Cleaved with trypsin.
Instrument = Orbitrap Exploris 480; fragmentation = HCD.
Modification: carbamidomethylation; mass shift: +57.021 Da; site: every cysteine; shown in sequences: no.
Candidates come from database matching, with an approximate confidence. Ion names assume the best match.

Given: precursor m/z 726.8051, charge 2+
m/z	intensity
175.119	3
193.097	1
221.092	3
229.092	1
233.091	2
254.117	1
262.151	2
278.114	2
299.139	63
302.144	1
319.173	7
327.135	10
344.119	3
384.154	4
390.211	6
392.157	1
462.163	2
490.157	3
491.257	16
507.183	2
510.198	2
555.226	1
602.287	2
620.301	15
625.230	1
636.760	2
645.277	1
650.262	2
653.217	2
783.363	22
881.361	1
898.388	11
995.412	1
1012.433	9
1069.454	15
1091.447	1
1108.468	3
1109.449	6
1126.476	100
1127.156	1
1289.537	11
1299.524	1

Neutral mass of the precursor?
1451.596 Da, i.e. (m/z − 1.00728) × 2.

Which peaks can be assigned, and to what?
  175.119 y(1)+ +R
  262.151 y(2)+ +S
  319.173 y(3)+ +G
  390.211 y(4)+ +A
  491.257 y(5)+ +T
  620.301 y(6)+ +E
  783.363 y(7)+ +Y
  898.388 y(8)+ +D
  1012.433 y(9)+ +N
  1069.454 y(10)+ +G
  1126.476 y(11)+ +G
  1289.537 y(12)+ +Y
  645.277 y(12)++
  327.135 b(2)+ +YY
  384.154 b(3)+ +G
  555.226 b(5)+ +GN
  302.144 y(3)-NH3+
  602.287 y(6)-H2O+
  881.361 y(8)-NH3+
  995.412 y(9)-NH3+
  1108.468 y(11)-H2O+
  1109.449 y(11)-NH3+
  636.760 y(12)-NH3++
  653.217 b(6)-NH3+
  299.139 a(2)+
  193.097 int. YG-CO
  221.092 int. YG
  229.092 int. GGN
  278.114 int. YGG
  344.119 int. GGND
  392.157 int. YGGN

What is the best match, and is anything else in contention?
YYGGNDYETAGSR
Posterior probability: 99%

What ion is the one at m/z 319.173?
m/z 319.173 is labelled y(3)+, which refers to the last 3 residues (GSR), charge 1+.